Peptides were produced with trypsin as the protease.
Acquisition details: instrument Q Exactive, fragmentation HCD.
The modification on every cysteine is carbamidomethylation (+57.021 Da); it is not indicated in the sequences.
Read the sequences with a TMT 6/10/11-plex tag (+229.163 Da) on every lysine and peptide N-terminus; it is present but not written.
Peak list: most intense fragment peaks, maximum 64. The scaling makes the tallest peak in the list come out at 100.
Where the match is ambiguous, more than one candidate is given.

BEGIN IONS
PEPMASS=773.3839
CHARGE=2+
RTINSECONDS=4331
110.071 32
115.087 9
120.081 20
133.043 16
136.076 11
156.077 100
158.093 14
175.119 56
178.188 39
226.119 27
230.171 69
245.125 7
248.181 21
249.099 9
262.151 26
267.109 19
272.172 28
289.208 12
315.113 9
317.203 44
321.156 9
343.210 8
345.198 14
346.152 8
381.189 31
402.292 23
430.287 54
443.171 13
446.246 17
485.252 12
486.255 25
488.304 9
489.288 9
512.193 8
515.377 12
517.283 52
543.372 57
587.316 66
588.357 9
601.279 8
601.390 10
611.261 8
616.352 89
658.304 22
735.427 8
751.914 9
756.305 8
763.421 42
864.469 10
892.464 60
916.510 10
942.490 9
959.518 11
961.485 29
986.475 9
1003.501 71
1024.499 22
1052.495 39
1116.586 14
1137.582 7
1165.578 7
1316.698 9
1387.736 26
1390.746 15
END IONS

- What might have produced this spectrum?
  DTAVFECLPQH (confidence 0.99)

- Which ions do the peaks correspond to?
  Imm-H 110.071; Imm-F 120.081; Imm-C(cam) 133.043; y1 156.077; tag ion 230.171; y2-NH3 267.109; a1 317.203; b1 345.198; y3 381.189; b2 446.246; a3 489.288; b3 517.283; a4 588.357; b4 616.352; a5 735.427; b5 763.421; a6 864.469; b6 892.464; a7 1024.499; b7 1052.495; a8 1137.582; b8 1165.578

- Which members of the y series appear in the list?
  y1 and y3.

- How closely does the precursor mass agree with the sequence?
  Theoretical m/z = 773.3821, thus error = +2.3 ppm.

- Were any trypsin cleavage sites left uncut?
  No.

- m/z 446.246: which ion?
  The ion b2 gives the peak at m/z 446.246; it corresponds to the first 2 residues (DT), charge 1+.